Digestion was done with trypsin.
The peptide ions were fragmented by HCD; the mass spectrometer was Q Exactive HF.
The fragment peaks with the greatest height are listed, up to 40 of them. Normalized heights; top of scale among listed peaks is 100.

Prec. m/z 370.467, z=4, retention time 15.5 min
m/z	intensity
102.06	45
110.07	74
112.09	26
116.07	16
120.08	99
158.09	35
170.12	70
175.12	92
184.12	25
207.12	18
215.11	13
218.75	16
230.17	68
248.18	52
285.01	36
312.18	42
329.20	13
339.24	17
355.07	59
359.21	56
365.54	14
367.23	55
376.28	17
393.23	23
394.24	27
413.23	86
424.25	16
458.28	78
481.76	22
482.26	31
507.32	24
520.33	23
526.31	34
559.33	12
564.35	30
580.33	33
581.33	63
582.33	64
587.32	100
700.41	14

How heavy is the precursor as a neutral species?
1477.839 Da, i.e. (m/z − 1.00728) × 4.

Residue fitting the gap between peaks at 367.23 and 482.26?
Spacing 115.03 -> aspartate (D), residue mass 115.03.

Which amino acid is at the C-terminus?
Lysine (K)

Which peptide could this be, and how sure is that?
(tmt)-HDNLLHGSK(tmt) - 0.95

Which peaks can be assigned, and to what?
110.07  H immonium
230.17  whole tag
367.23  b1
482.26  b2
184.12  b1++
520.33  y3
339.24  a1
376.28  y1
329.20  y4++

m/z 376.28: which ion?
The ion at m/z 376.28 is y1, corresponding to the last residue (K), charge 1+.